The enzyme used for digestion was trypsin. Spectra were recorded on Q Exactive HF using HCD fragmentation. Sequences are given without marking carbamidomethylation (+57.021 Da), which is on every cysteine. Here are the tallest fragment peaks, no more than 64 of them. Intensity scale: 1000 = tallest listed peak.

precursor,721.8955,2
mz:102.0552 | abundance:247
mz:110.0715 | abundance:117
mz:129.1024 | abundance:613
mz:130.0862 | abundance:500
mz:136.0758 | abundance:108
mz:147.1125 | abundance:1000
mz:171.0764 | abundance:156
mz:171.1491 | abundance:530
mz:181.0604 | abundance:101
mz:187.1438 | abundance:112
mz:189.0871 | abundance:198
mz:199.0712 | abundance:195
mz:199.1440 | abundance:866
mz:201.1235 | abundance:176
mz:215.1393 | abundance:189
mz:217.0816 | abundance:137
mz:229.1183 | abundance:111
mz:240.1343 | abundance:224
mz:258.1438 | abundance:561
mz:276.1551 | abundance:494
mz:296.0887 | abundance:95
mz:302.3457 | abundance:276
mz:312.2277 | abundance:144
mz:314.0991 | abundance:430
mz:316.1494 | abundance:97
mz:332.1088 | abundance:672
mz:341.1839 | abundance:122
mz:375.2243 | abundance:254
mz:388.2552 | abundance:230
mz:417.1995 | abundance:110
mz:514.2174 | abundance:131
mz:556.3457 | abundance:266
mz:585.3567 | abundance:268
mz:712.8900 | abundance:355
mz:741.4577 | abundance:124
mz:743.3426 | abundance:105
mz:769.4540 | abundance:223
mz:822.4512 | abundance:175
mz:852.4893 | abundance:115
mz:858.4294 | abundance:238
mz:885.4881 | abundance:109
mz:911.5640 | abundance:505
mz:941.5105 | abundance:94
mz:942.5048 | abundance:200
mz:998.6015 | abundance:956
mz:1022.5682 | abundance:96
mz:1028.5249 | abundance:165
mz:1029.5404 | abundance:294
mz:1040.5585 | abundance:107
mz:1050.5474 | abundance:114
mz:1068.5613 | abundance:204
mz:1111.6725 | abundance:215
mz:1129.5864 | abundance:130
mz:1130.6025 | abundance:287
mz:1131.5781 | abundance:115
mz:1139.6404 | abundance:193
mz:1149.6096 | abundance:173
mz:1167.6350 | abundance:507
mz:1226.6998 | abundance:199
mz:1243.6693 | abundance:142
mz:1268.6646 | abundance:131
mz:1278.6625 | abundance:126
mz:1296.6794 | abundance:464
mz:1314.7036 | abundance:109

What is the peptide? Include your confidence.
{"ESDLSGLRPIVEK": "confident, 99%"}

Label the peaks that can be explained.
| m/z | ion |
|---|---|
| 102.0552 | a1 |
| 129.1024 | y1-18 |
| 130.0862 | y1-17 |
| 147.1125 | y1 |
| 189.0871 | a2 |
| 199.0712 | b2-18 |
| 201.1235 | internal-LS |
| 217.0816 | b2 |
| 229.1183 | internal-DL |
| 258.1438 | y2-18 |
| 276.1551 | y2 |
| 314.0991 | b3-18 |
| 316.1494 | internal-SDL |
| 332.1088 | b3 |
| 375.2243 | y3 |
| 514.2174 | b5-18 |
| 556.3457 | y10^2+ |
| 585.3567 | y5 |
| 712.8900 | p-18^2+ |
| 741.4577 | y6 |
| 858.4294 | b8 |
| 911.5640 | y8 |
| 998.6015 | y9 |
| 1050.5474 | b10-18 |
| 1068.5613 | b10 |
| 1111.6725 | y10 |
| 1139.6404 | a11 |
| 1149.6096 | b11-18 |
| 1167.6350 | b11 |
| 1226.6998 | y11 |
| 1278.6625 | b12-18 |
| 1296.6794 | b12 |

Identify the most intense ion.
Identity of m/z 147.1125: y1 - the last residue (K), charge 1+.

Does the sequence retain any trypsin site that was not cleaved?
There are none.